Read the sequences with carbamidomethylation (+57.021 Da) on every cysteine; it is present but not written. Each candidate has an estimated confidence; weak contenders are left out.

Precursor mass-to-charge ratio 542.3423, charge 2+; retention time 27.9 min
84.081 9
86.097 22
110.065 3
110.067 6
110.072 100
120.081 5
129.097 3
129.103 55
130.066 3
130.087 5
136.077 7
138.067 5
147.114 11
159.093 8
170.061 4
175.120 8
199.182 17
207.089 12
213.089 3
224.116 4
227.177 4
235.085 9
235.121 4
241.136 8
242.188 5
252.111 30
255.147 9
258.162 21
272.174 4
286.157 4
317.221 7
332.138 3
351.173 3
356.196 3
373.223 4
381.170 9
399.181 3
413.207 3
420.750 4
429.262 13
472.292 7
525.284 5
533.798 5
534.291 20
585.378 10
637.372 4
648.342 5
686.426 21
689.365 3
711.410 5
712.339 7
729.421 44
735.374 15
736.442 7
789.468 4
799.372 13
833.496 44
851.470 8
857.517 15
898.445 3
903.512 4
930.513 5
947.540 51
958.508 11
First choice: IIKPTVDGLK
Confidence in the match: strong, 90%
Formula: C50H90N12O14
Error: +0.1 ppm
Taxon: Prevotella intermedia
Neutral mass: 1082.670 Da
Order not fixed by the main ion series: P4-D7, G8-L9
Assigned peaks: immonium K-NH3 84.08; immonium L/I 86.10; y1-H2O 129.10; y1-NH3 130.09; y1 147.11; a2 199.18; b2 227.18; y2-H2O 242.19; y3 317.22; y8-NH3++ 420.75; y8++ 429.26; y7-H2O 711.41; y7 729.42; y8 857.52
Further peaks fit a co-eluting peptide: WVSPTYGM[Oxidation]K, charge 2, m/z 542.76; its peaks: b2 286.16; y3 351.17; y6 712.34; y7 799.37; y8 898.45

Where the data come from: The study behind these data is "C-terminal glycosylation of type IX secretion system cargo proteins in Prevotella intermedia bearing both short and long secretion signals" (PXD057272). This one is from Prevotella intermedia ATCC 25611 = DSM 20706. Experimental condition: strain: ATCC 25611; medium: brain-heart infusion and tryptic soy broth with hemin, vitamin K and cysteine; time: 24 h growth. Protein digestion was performed with trypsin. The instrument was Orbitrap Fusion Lumos.